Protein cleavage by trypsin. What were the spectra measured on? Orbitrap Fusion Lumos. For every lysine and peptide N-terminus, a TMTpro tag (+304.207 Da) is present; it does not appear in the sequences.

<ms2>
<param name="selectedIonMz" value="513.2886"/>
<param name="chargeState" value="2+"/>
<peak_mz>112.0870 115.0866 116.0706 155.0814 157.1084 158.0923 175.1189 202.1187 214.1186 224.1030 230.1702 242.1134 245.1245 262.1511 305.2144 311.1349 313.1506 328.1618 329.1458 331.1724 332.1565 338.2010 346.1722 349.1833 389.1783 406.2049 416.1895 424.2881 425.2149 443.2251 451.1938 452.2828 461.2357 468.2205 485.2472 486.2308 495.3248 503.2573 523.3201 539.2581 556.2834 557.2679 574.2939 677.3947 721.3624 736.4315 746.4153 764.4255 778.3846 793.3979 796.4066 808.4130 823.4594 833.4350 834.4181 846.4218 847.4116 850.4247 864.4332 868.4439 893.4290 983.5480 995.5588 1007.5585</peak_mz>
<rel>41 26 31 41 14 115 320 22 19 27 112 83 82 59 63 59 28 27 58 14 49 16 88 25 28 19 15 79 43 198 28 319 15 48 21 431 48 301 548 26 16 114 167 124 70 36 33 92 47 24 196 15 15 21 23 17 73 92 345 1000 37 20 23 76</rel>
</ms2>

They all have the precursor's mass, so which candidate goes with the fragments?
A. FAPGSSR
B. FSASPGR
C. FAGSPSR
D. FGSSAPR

Answer: A

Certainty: 0.99
Fragment annotation:
y1+: 175.12
y2+: 262.15
y3+: 349.18
y4+: 406.20
y5+: 503.26
y6+: 574.29
b1+: 452.28
b2+: 523.32
b4+: 677.39
b5+: 764.43
y1-H2O+: 157.11
y1-NH3+: 158.09
y2-NH3+: 245.12
y3-H2O+: 331.17
y3-NH3+: 332.16
y4-NH3+: 389.18
y5-H2O+: 485.25
y5-NH3+: 486.23
y6-H2O+: 556.28
y6-NH3+: 557.27
b5-H2O+: 746.42
a1+: 424.29
a2+: 495.32
a5+: 736.43
PG internal: 155.08
PGS-H2O internal: 224.10
PGS internal: 242.11
APGS internal: 313.15
PGSS internal: 329.15
imm(R-NH3): 112.09
intact tag: 305.21